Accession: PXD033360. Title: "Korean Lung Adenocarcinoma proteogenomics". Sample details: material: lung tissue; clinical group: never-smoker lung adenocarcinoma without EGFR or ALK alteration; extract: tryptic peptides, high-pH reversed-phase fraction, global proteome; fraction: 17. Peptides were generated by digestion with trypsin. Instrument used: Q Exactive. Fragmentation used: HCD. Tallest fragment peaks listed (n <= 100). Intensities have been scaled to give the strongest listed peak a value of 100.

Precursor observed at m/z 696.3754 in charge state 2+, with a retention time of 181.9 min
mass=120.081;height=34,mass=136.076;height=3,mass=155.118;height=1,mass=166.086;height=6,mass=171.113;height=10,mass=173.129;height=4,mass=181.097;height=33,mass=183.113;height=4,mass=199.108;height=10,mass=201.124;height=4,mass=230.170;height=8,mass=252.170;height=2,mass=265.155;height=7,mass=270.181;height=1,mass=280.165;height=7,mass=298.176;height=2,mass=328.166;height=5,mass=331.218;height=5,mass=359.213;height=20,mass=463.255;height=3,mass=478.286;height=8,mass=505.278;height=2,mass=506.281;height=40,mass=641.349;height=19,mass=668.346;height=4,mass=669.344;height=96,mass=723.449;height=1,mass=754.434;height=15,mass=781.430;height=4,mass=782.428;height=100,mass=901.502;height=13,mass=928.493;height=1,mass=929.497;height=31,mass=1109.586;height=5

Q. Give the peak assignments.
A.
782.428 b(4)
669.344 b(3)
506.281 b(2)
120.081 imm F
181.097 internal PT-H2O
929.497 b(5)
359.213 b(1)
641.349 a(3)
754.434 a(4)
901.502 a(5)
171.113 internal PT-CO
199.108 internal PT
478.286 a(2)
230.170 intact tag
280.165 internal PTV-H2O
265.155 y(2)
166.086 y(1)
331.218 a(1)
1109.586 b(7)-H2O
173.129 internal TV-CO
183.113 internal TV-H2O
201.124 internal TV
136.076 imm Y
463.255 y(4)
298.176 internal PTV

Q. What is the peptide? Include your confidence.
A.
#1 [TMT6plex]-EFYLFPTVF, probability 99%

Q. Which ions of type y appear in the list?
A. y1, y2 and y4.

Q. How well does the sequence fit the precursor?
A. From the calculated m/z, 696.3761, an error of -1.0 ppm follows.